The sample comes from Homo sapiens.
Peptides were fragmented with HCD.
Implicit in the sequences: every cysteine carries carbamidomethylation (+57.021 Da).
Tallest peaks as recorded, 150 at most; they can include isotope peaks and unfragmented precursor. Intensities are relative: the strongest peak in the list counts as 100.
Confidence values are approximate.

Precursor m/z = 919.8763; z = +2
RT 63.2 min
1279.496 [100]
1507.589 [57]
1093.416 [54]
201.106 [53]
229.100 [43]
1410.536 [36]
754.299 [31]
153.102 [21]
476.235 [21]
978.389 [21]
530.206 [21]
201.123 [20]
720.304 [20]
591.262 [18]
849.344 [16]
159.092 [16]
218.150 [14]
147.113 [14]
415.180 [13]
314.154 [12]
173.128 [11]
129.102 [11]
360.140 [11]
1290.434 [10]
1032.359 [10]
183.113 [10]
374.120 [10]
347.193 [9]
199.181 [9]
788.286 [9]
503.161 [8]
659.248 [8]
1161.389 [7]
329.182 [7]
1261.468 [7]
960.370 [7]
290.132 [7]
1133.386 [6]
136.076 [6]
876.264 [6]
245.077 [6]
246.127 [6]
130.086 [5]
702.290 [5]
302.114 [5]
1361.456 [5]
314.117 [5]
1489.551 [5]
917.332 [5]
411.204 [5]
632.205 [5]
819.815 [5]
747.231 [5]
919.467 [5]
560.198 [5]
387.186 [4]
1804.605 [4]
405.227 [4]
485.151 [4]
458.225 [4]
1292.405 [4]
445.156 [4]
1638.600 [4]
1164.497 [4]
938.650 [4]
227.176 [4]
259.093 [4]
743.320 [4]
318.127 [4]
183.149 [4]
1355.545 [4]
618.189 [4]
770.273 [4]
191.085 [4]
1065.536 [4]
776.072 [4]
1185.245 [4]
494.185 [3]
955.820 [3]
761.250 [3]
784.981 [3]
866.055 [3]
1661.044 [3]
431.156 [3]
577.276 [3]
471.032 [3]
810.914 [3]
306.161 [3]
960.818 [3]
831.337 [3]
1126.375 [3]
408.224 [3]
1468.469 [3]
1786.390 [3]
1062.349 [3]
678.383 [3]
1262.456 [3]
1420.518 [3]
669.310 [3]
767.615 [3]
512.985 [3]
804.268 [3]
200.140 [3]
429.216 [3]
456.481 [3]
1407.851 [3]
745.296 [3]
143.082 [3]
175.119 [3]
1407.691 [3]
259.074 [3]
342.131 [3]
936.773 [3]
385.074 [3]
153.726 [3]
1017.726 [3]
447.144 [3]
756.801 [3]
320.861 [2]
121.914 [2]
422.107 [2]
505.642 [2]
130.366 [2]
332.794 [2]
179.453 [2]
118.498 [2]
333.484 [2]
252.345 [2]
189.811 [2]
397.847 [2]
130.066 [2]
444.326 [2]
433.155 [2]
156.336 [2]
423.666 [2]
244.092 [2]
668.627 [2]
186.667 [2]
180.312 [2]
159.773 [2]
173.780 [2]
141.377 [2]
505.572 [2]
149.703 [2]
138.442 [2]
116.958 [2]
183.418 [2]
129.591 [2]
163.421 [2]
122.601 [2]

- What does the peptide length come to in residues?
  Peptide length = 15 residues.

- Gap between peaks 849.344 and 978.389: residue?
  Taking the difference yields 129.045, in agreement with glutamate (E), residue mass 129.043.

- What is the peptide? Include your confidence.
  #1 ISMPMWDEEEDEEAK, secure, 99%

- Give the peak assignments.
  - 129.102: y1-H2O
- 130.086: y1-NH3
- 147.113: y1
- 159.092: imm(W)
- 173.128: a2
- 183.113: b2-H2O
- 200.140: y2-H2O
- 201.106: internal-MP-CO
- 201.123: b2
- 218.150: y2
- 229.100: internal-MP
- 245.077: internal-DE
- 259.093: internal-EE
- 290.132: internal-MW-CO
- 302.114: internal-WD
- 314.154: b3-H2O
- 318.127: internal-MW
- 329.182: y3-H2O
- 347.193: y3
- 360.140: internal-MPM
- 374.120: internal-DEE
- 411.204: b4-H2O
- 415.180: internal-PMW
- 429.216: b4
- 431.156: internal-WDE
- 433.155: internal-MWD
- 445.156: internal-DEEA
- 458.225: y4-H2O
- 476.235: y4
- 503.161: internal-DEEE
- 530.206: internal-PMWD
- 560.198: internal-WDEE
- 591.262: y5
- 659.248: internal-PMWDE
- 702.290: y6-H2O
- 720.304: y6
- 745.296: y12-H2O++
- 754.299: y12++
- 788.286: internal-PMWDEE
- 819.815: y13++
- 831.337: y7-H2O
- 849.344: y7
- 978.389: y8
- 1093.416: y9
- 1279.496: y10
- 1410.536: y11
- 1507.589: y12